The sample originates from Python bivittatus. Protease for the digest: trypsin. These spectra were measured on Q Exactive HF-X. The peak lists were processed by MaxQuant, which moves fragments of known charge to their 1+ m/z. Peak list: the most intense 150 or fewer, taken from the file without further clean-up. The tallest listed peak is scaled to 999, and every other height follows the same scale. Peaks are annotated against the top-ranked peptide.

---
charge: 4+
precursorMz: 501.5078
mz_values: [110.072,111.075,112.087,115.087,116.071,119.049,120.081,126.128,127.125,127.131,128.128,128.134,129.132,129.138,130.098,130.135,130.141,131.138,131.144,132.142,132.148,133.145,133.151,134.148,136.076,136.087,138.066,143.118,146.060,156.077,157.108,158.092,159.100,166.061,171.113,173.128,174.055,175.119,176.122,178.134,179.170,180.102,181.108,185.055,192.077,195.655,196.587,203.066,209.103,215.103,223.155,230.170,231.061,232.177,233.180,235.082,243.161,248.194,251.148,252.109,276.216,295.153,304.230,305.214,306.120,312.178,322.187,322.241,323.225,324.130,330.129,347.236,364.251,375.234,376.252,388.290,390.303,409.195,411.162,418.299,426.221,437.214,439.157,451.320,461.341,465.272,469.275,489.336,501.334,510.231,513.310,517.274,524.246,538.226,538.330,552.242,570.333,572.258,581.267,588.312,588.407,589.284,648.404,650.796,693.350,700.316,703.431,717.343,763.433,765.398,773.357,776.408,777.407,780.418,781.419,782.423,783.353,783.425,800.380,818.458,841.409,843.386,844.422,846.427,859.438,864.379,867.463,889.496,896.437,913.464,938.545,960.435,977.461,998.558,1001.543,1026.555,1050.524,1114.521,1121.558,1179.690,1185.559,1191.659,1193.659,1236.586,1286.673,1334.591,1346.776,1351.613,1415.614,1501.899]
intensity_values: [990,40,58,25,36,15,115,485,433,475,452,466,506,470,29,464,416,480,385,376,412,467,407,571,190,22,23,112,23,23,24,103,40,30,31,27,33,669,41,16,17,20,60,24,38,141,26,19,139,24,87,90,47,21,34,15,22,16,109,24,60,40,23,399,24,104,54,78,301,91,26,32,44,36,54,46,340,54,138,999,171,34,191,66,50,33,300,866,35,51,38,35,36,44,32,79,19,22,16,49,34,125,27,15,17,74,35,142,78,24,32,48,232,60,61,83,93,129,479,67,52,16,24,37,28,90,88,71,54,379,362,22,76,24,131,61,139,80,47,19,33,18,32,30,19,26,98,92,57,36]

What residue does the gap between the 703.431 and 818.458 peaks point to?
The spacing comes out at 115.027. That corresponds to aspartate (D), residue mass 115.027.

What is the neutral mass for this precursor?
Neutral mass: 2002.002 Da; formula: (m/z − 1.00728) × 4.

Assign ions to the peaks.
* 175.12 = y1 +R
* 312.18 = y2 +H
* 426.22 = y3 +N
* 589.28 = y4 +Y
* 717.34 = y5 +Q
* 864.38 = y6 +M[Oxidation]
* 977.46 = y7 +L
* 1114.52 = y8 +H
* 1185.56 = y9 +A
* 650.80 = y10^2+ +D
* 1415.61 = y11 +D
* 418.30 = b1 +[TMTpro]-I
* 489.34 = b2 +A
* 588.41 = b3 +V
* 703.43 = b4 +D
* 818.46 = b5 +D
* 889.50 = b6 +A
* 1026.56 = b7 +H
* 1286.67 = b9 +LM[Oxidation]
* 846.43 = b12^2+ +QYN
* 157.11 = y1-18
* 158.09 = y1-17
* 295.15 = y2-17
* 409.20 = y3-17
* 572.26 = y4-17
* 700.32 = y5-17
* 800.38 = y6-64
* 913.46 = y7-64
* 960.44 = y7-17
* 1050.52 = y8-64
* 1121.56 = y9-64
* 1236.59 = y10-64
* 1351.61 = y11-64
* 390.30 = a1
* 461.34 = a2
* 998.56 = a7
* 143.12 = int. AV-28
* 171.11 = int. AV
* 181.11 = int. AH-28
* 203.07 = int. DD-28
* 209.10 = int. AH
* 215.10 = int. VD
* 223.16 = int. HL-28
* 231.06 = int. DD
* 251.15 = int. HL
* 252.11 = int. NH
* 322.19 = int. AHL
* 324.13 = int. DAH
* 330.13 = int. VDD
* 437.21 = int. DAHL
* 439.16 = int. DDAH
* 110.07 = Imm-H
* 112.09 = Imm-R-17
* 136.08 = Imm-Y
* 305.21 = tag ion
* 126.13 = reporter
* 127.13 = reporter
* 127.13 = reporter
* 128.13 = reporter
* 128.13 = reporter
* 129.13 = reporter
* 129.14 = reporter
* 130.14 = reporter
* 130.14 = reporter
* 131.14 = reporter
* 131.14 = reporter
* 132.14 = reporter
* 132.15 = reporter
* 133.15 = reporter
* 133.15 = reporter
* 134.15 = reporter
* 111.08 = Imm-H M+1
* 176.12 = y1 M+1

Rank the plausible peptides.
[TMTpro]-IAVDDAHLM[Oxidation]QYNHR
Probability: 0.99

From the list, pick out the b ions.
b1, b2, b3, b4, b5, b6, b7, b9 and b12.